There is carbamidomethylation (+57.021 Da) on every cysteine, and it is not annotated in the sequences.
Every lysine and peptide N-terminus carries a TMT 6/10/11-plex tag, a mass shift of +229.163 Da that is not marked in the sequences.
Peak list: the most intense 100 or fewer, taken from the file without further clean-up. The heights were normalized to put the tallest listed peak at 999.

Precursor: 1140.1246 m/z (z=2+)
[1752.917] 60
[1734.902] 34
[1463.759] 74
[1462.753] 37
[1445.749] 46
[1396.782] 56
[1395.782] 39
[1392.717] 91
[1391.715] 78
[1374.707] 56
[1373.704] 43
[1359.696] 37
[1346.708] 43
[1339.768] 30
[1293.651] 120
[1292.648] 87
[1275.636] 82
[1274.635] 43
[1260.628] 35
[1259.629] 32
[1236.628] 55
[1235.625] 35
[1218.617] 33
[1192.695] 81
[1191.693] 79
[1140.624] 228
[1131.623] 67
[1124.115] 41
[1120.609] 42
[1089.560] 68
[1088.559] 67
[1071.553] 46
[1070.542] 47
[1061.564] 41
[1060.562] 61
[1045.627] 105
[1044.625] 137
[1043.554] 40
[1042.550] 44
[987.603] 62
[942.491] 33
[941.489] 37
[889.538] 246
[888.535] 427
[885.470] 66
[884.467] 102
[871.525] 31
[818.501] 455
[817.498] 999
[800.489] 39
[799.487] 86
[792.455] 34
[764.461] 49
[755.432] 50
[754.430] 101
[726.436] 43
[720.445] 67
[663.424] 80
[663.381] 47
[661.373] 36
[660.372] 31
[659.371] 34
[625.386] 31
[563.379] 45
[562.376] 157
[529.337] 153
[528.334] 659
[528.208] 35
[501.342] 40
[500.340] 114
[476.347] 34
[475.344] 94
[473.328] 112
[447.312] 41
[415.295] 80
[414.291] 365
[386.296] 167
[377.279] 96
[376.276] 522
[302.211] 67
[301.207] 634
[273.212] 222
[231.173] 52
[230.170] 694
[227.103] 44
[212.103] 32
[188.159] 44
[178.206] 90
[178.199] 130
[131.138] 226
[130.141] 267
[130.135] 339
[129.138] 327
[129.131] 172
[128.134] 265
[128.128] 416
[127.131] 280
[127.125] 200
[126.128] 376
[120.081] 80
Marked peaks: none
Top hit: not identified
Measured neutral mass: 2278.235 Da

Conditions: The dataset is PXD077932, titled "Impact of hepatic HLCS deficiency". Taxon: Mus musculus. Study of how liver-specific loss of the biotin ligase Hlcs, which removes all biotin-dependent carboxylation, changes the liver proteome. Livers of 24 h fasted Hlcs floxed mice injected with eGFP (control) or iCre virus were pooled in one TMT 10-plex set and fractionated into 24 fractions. Sample details: run type: fraction series; material: liver; genotype: Hlcs floxed; time: 24 h fasted; tmt mix: eGFP-injected control and iCre-injected Hlcs liver knockout; fraction: 10. Protein digestion was performed with trypsin. Instrument and fragmentation method: Orbitrap Fusion Lumos, HCD.